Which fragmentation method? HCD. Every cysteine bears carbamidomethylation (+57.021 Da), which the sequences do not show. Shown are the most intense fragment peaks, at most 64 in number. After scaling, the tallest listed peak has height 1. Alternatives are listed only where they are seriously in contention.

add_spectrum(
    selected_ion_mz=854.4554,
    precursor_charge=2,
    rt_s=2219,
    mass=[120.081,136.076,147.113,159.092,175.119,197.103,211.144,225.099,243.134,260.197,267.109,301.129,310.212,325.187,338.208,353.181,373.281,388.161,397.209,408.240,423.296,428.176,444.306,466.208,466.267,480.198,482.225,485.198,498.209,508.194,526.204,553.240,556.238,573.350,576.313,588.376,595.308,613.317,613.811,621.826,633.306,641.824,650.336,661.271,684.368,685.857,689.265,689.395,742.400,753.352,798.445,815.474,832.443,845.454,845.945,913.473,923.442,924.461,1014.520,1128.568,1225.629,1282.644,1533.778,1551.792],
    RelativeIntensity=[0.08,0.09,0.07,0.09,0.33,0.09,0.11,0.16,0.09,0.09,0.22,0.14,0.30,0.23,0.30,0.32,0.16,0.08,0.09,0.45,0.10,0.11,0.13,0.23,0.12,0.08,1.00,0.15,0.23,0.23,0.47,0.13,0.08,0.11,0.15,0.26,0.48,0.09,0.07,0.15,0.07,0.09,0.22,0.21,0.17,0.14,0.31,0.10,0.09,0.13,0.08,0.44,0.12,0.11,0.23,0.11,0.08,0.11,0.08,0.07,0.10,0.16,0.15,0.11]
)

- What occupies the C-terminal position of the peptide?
  It is arginine (R).

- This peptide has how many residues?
  Number of residues: 15.

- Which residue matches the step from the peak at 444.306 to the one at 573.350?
  Gap 129.044: glutamate (E), residue mass 129.043.

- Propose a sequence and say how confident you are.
  * [-17.0265]-QLLAGPNTDLEELRR, probability 99%

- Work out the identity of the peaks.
  175.119 (y1+) | 310.212 (a3+) | 338.208 (b3+) | 428.176 (int. PNTD) | 444.306 (y3+) | 466.267 (b5+) | 573.350 (y4+) | 613.317 (y10-NH3++) | 621.826 (y10++) | 641.824 (y11-NH3++) | 650.336 (y11++) | 685.857 (y12++) | 742.400 (y13++) | 798.445 (y6-NH3+) | 815.474 (y6+) | 845.454 (p-H2O++) | 845.945 (p-NH3++) | 913.473 (y7-NH3+) | 1014.520 (y8-NH3+) | 1128.568 (y9-NH3+) | 1225.629 (y10-NH3+) | 1282.644 (y11-NH3+) | 1533.778 (b14+)

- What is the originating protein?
  TBC1 domain family member 22A (TBC1D22A, Q8WUA7), residues 203 to 217.